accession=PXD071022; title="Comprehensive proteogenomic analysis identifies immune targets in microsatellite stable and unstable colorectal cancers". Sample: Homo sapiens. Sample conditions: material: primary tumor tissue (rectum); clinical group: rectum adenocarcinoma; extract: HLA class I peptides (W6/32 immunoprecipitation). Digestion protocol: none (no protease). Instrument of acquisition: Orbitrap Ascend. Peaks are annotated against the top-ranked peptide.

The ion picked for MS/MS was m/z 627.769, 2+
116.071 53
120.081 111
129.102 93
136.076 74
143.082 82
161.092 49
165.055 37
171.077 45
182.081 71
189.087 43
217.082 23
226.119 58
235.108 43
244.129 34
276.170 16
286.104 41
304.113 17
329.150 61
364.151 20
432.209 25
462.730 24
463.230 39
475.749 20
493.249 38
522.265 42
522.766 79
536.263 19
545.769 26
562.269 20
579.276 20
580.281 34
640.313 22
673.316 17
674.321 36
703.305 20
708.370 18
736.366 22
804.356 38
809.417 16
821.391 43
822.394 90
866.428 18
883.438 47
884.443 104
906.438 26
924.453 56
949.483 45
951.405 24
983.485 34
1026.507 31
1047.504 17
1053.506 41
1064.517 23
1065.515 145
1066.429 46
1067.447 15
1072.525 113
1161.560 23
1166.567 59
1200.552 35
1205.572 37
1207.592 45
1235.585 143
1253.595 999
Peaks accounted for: 182.081 y1 +Y | 703.305 y5 | 804.356 y6 +T | 189.087 b2 +ST | 304.113 b3 +D | 171.077 b2-H2O | 286.104 b3-H2O | 161.092 a2 | 120.081 Imm-F | 136.076 Imm-Y
Best candidate: STDFTSRDYY
Conf.: 0.99
Elemental formula: C55H75N13O21; Calculated monoisotopic mass: 1253.5200 Da; Share of listed intensity explained: 13%; Cleavages seen: 5 of 9; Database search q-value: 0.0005